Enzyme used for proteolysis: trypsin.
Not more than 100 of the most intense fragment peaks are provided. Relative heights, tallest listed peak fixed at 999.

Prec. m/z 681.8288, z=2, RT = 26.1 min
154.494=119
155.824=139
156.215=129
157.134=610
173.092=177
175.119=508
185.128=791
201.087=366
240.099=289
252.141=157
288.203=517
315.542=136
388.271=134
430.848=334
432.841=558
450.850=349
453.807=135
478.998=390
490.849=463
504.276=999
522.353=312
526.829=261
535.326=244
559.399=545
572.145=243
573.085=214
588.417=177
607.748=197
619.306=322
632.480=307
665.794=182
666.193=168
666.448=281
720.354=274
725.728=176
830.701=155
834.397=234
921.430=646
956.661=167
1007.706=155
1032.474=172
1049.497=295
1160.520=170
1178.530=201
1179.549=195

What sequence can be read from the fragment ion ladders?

Precursor at m/z 681.8288 and 2+, hence neutral mass 1361.643 Da.

y ions in order from the C-terminus, measured from water plus a proton (19.018):
y1 175.119: +156.101 = R
y2 288.203: +113.084 = L/I
y4 504.276: +216.073 = maybe D + T, or E + S; order not shown
y5 619.306: +115.030 = a gap consistent with D
y6 720.354: +101.048 = T
y7 834.397: +114.043 = N
y8 921.430: +87.033 = S
y9 1049.497: +128.067 = Q
y10 1178.530: +129.033 = E
Final y -> MH+: 184.12 = maybe A + L/I; order not shown

Partial sequence: <gap 184.12>EQSNT<gap 115.030><gap 216.073>LR. L is written for L/I.

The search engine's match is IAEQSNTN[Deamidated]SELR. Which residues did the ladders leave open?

Gap 184.12 -> IA (184.121)
Gap 115.030 -> N[Deamidated] (115.027)
Gap 216.073 -> SE (216.075)
Whole peptide: calculated 1361.642 Da, measured 1361.643.

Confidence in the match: 99%
Peak identities: a(2) 157.13; internal-AE-CO 173.09; y(1) 175.12; b(2) 185.13; internal-AE 201.09; y(2) 288.20; y(4) 504.28; y(5) 619.31; y(6) 720.35; y(7) 834.40; y(8) 921.43; y(9) 1049.50; y(10)-H2O 1160.52; y(10) 1178.53